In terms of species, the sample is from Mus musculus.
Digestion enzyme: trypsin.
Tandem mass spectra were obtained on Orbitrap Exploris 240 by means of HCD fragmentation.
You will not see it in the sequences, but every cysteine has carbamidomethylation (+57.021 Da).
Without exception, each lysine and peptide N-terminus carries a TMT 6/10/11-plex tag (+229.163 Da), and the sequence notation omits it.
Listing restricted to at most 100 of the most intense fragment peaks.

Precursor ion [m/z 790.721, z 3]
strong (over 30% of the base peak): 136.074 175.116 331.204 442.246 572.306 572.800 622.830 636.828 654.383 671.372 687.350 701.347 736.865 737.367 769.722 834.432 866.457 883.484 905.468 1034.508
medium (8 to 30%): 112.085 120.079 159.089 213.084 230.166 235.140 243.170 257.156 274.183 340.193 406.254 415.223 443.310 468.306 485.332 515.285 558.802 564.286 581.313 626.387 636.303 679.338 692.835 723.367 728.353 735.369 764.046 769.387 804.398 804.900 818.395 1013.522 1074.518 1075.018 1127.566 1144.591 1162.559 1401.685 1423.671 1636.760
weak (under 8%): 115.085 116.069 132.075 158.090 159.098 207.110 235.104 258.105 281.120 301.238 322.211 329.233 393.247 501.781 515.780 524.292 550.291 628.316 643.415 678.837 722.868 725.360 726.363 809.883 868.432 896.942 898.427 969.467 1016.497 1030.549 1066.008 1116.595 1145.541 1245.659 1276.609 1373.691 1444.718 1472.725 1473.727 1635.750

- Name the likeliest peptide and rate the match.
  VRWPDFNQEAYVGGTM[Oxidation]VR - 99%

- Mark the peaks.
  - b5^2, 442.246
- b9^2, 701.347
- y6-64, 572.306
- y9-64, 905.468
- b10^2 M+1, 737.367
- immonium Y, 136.074
- y7-64, 671.372
- y8-64, 834.432
- b10^2, 736.865
- b8^2, 636.828
- b3-17, 654.383
- y1, 175.116
- b5-17, 866.457
- b7^2, 572.800
- y10-64, 1034.508
- b5, 883.484
- b11^2, 818.395
- immonium F, 120.079
- y6, 636.303
- b7, 1144.591
- b2-17, 468.306
- intact tag, 230.166
- internal-PD, 213.084
- b2^2, 243.170
- y13-64, 1423.671
- p-64^3, 769.387
- y7, 735.369
- b9-17^2, 692.835
- b2, 485.332
- b10-17^2, 728.353
- b9, 1401.685
- y2-17, 257.156
- y5-64, 515.285
- y11-64, 1162.559
- b7-17^2, 564.286
- b7-17, 1127.566
- b6-17, 1013.522
- immonium R-17, 112.085
- immonium W, 159.089
- y15-64 M+1, 1636.760
- y2, 274.183
- b8-17^2, 628.316
- y15-64, 1635.750
- y1-17, 158.090
- b10 M+1, 1473.727
- b6, 1030.549
- a9, 1373.691
- b1, 329.233
- y8, 898.427
- b6^2, 515.780
- internal-AY-28, 207.110
- y12-64, 1276.609
- a1, 301.238
- y9, 969.467
- internal-QE, 258.105
- b11-17^2, 809.883
- a3, 643.415
- b10, 1472.725
- internal-AY, 235.104
- a7, 1116.595

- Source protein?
  Polypeptide N-acetylgalactosaminyltransferase 2 (Galnt2, Q6PB93), residues 75 to 92.